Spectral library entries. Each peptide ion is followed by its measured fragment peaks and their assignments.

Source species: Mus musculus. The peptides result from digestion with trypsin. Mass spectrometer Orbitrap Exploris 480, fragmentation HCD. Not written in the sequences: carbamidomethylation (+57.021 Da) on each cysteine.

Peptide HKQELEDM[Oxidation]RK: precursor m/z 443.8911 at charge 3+
110.071[100.0] "imm H"
129.102[53.2] "y1-H2O"
130.086[11.2] "y1-NH3"
144.065[22.9]
147.113[16.8] "y1"
158.964[15.1]
162.908[7.9]
175.119[28.7]
189.086[22.4]
199.072[10.3]
201.123[9.3]
209.103[9.4]
217.082[24.3]
227.790[11.5]
240.135[7.0]
244.166[10.9]
248.141[8.3]
253.075[14.7]
256.958[7.1]
262.134[7.1] "b4^2"
266.161[12.0] "b2"
281.072[10.9]
287.163[7.5]
295.674[14.3]
296.167[17.4]
298.139[11.4]
303.177[9.2]
303.215[10.3] "y2"
304.679[54.6]
306.659[8.9]
312.179[21.3]
315.202[7.5]
318.676[12.0] "b5^2"
335.169[8.2]
338.655[7.1] "y5-H2O^2"
350.948[15.3]
369.198[6.6]
377.193[9.1] "b3-NH3"
386.250[20.8] "y3-CH4SO"
394.219[8.0] "b3"
411.190[11.6]
416.556[11.4]
422.558[40.8] "parent-CH4SO^3"
423.163[9.2]
435.225[25.6]
441.101[7.6]
441.220[20.0]
450.249[10.3] "y3"
484.219[7.3]
492.248[7.1]
501.278[22.9] "y4-CH4SO"
505.255[6.8] "b4-H2O"
523.263[14.7] "b4"
524.256[7.0]
527.271[11.5]
565.284[16.4] "y4"
570.263[56.9]
596.807[6.8] "y9^2"
612.311[12.1]
630.322[31.6] "y5-CH4SO"
634.289[7.6]
659.347[7.3]
669.331[36.8]
694.318[19.4] "y5"
ID confidence: very high

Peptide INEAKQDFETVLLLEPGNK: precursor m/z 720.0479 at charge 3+
110.071[18.2]
120.081[17.1] "imm F"
129.102[23.8] "y1-H2O"
130.086[6.1] "y1-NH3"
136.076[15.7]
147.113[11.3] "y1"
159.091[9.5]
172.116[4.2]
173.129[7.1]
175.119[12.9]
185.164[4.8]
187.107[4.2]
199.180[28.5]
201.087[4.2]
201.125[6.6]
213.086[4.5]
215.139[4.1]
216.097[5.2]
217.136[11.6]
227.175[26.6]
228.134[8.8] "b2"
242.150[4.6]
243.132[4.0]
245.130[4.2]
261.158[5.2] "y2"
269.124[4.6] "internal PGN"
278.152[4.8]
330.128[8.5]
357.176[5.4] "b3"
391.234[12.7]
397.220[4.3] "y4-H2O"
398.205[4.2] "y4-NH3"
415.230[54.2] "y4"
443.212[5.5]
475.255[4.5]
493.767[21.1]
503.296[8.4]
526.262[8.5] "y5-H2O"
542.293[100.0]
544.273[9.4] "y5"
579.773[9.6] "b10-H2O^2"
588.779[6.0] "b10^2"
618.320[5.2]
643.323[8.4]
657.358[13.1] "y6"
692.368[5.0]
702.314[5.9]
731.415[4.3]
768.374[4.2]
770.441[12.7] "y7"
799.399[4.6] "b7"
802.443[5.0]
883.529[11.1] "y8"
889.474[10.3]
952.462[4.1]
958.947[4.5]
986.525[42.2]
1010.479[5.0]
1075.503[4.8] "b9"
1083.580[54.0]
1158.547[7.1] "b10-H2O"
1196.592[4.2]
1214.618[15.6]
1285.637[4.0]
ID confidence: very high